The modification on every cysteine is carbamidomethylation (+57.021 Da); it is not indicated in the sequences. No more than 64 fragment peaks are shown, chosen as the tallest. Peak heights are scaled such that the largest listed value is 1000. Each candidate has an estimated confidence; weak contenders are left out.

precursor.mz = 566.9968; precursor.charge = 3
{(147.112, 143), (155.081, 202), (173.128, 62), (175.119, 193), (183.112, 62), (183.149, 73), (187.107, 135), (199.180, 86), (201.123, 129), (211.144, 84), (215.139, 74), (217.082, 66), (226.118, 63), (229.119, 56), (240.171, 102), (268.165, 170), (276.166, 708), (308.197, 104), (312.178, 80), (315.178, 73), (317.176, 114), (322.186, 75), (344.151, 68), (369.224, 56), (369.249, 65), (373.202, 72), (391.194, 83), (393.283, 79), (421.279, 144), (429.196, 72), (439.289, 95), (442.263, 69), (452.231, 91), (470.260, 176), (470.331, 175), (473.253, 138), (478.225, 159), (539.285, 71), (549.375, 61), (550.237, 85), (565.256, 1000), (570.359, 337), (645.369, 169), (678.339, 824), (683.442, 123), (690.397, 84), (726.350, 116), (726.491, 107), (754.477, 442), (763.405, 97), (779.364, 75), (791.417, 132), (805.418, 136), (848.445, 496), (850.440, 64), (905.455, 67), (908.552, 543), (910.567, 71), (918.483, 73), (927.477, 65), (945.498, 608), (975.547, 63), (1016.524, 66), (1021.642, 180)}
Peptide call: KITNLLAPGILSSDTR (prob. 99%)
Chemical formula: C74H131N21O24
Backbone bonds with an ion: 11 of 15
Neutral mass: 1697.969 Da
Residues whose order the peaks leave open: K1-L5
Matched peaks: 155.081 int. PG; 173.128 int. LS-CO; 175.119 y1; 183.112 int. LS-H2O; 201.123 int. LS; 215.139 int. IT; 217.082 int. DT; 226.118 int. APG; 268.165 int. PGI; 276.166 y2; 391.194 y3; 442.263 int. ITNL; 473.253 y9²⁺; 478.225 y4; 565.256 y5; 570.359 b5; 678.339 y6; 683.442 b6; 754.477 b7; 791.417 y7; 848.445 y8; 908.552 b9; 945.498 y9; 1021.642 b10

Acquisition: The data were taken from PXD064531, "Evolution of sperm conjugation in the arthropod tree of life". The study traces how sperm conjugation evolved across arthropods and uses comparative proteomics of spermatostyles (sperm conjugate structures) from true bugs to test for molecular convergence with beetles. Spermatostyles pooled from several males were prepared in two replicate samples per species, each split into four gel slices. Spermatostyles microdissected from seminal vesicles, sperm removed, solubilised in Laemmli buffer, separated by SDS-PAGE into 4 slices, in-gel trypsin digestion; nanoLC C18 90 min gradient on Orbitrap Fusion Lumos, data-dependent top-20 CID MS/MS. Conditions of this sample: organism: Cuerna striata; material: spermatostyles (pooled from several males); extract: SDS-PAGE gel slice, in-gel tryptic digest; fraction: gel slice 2. Protein digestion was performed with trypsin. MS instrument: Orbitrap Fusion Lumos.